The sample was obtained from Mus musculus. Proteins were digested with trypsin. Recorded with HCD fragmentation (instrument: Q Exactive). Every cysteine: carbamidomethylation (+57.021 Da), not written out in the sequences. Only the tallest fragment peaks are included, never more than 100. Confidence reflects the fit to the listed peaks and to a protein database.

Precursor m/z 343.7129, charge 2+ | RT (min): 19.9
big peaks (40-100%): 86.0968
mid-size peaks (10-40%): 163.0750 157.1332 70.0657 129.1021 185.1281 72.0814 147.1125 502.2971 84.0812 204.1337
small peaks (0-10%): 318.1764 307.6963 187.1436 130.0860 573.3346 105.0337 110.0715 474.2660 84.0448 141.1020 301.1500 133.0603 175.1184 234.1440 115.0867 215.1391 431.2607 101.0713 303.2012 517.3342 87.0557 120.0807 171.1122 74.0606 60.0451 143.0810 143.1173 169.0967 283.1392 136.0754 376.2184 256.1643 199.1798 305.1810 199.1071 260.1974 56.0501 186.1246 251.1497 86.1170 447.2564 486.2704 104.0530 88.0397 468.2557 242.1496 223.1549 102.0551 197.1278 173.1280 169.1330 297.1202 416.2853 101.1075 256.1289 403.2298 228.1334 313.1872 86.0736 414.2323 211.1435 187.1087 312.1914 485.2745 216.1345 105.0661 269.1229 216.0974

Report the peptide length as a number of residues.
It contains 7 residues.

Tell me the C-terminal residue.
Lysine, symbol K.

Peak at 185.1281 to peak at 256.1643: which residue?
The two peaks differ by 71.0362; this matches alanine (A), residue mass 71.0371.

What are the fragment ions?
y1 at 147.11; y2 at 204.13; y3 at 318.18; y4 at 431.26; y4++ at 216.13; y5 at 502.30; y6 at 573.33; b2 at 185.13; b3 at 256.16; y1-H2O at 129.10; y1-NH3 at 130.09; y2-H2O at 186.12; y2-NH3 at 187.11; y3-NH3 at 301.15; y4-NH3 at 414.23; y5-NH3 at 485.27; a2 at 157.13; internal AA-CO at 115.09; internal AA at 143.08; internal LN at 228.13; imm(K-NH3) at 84.08; imm(L/I) at 86.10; imm(N) at 87.06; imm(K) at 101.11

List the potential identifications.
LAALNGK
Match confidence: secure

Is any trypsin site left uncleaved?
The peptide contains none.